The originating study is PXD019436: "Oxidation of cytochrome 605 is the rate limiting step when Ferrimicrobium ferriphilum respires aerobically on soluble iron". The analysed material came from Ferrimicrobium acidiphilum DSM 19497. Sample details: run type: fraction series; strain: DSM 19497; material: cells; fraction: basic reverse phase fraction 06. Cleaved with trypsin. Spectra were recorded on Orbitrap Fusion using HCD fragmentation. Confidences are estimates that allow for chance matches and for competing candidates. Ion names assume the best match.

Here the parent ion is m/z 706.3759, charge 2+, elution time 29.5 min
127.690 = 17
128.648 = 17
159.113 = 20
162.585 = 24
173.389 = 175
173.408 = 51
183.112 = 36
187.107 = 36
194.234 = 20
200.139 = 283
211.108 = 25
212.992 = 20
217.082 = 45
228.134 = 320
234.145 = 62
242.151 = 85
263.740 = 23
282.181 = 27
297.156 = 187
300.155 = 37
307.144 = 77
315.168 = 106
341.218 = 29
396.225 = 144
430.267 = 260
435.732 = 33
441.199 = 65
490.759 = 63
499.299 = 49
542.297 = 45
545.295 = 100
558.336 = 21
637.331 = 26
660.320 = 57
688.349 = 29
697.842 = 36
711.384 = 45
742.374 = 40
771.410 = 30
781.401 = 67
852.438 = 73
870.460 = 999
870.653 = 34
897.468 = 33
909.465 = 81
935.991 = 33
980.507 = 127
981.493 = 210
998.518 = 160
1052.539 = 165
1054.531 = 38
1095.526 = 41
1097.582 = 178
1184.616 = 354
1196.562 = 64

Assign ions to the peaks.
234.145 y2, 430.267 y4, 545.295 y5, 660.320 y6, 870.460 y8, 435.732 y8^2, 998.518 y9, 1097.582 y10, 1184.616 y11, 228.134 b2, 315.168 b3, 542.297 b5, 852.438 y8-18, 980.507 y9-18, 981.493 y9-17, 490.759 y9-18^2, 211.108 b2-17, 297.156 b3-18, 396.225 b4-18, 200.139 a2, 159.113 SV-28 internal, 187.107 SV internal, 441.199 PLDD internal

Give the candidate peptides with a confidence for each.
NLSVQPLDDPVSK
Estimated confidence: 0.99

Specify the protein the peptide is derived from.
Uncharacterized protein (FEAC_23570, A0A0D8FRH0), residues 143 to 155.

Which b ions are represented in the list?
b2, b3 and b5.

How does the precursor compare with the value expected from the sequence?
Calculation gives m/z 706.3750, hence an error of +1.3 ppm.

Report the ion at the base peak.
The peak at m/z 870.460 is the ion y8, which here means the last 8 residues (PLDDPVSK), charge 1+.